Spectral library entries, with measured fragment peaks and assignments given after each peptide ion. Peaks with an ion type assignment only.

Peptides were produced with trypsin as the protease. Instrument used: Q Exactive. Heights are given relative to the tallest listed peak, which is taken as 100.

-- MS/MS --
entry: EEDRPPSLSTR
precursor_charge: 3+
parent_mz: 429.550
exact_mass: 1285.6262
pk 175.119 34 y1
pk 256.608 10 b4-H2O++
pk 276.164 9 y2
pk 363.198 52 y3
pk 457.266 19 y8++
pk 476.280 35 y4
pk 512.207 100 b4-H2O
pk 563.311 15 y5
Conf.: 0.99

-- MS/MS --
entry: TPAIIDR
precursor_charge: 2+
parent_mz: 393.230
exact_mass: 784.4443
pk 141.102 29 PA-CO internal
pk 169.097 30 PA internal
pk 171.113 26 a2
pk 175.119 45 y1
pk 199.108 15 b2
pk 227.176 2 II internal
pk 252.133 2 b3-H2O
pk 270.145 14 b3
pk 273.120 8 y2-NH3
pk 282.181 3 PAI internal
pk 290.145 3 y2
pk 342.705 30 y6++
pk 386.203 3 y3-NH3
pk 403.230 39 y3
pk 516.314 60 y4
pk 587.351 100 y5
pk 684.401 16 y6
Conf.: 0.99

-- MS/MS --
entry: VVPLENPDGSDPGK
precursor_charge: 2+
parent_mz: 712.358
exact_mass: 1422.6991
pk 130.086 3 y1-NH3
pk 147.113 6 y1
pk 171.149 40 a2
pk 183.149 47 PL-CO internal
pk 199.145 7 b2
pk 204.135 15 y2
pk 211.144 32 PL internal
pk 244.093 4 EN internal
pk 301.187 100 y3
pk 340.187 18 PLE internal
pk 454.230 25 PLEN internal
pk 472.166 26 PDGSD internal
pk 560.267 7 y6
pk 613.292 7 y12++
pk 666.314 7 PLENPD internal
pk 675.298 4 y7
pk 772.346 43 y8
pk 886.392 15 y9
pk 1015.437 21 y10
pk 1128.524 4 y11
pk 1225.563 15 y12
Conf.: 0.99

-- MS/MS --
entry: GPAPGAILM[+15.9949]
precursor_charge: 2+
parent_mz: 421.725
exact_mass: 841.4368
pk 127.087 38 a2
pk 141.102 4 PA-CO internal
pk 155.081 64 b2
pk 166.053 100 y1
pk 169.097 3 PA internal
pk 198.124 3 a3
pk 215.138 20 y2-CH4SO
pk 226.118 57 b3
pk 242.150 3 GAI internal
pk 279.137 33 y2
pk 297.155 3 APGA internal
pk 339.203 34 PGAI internal
pk 433.218 3 b6-H2O
pk 451.227 5 b6
pk 452.284 9 PGAIL internal
pk 553.337 4 y6-CH4SO
pk 564.314 4 b7
Conf.: 0.98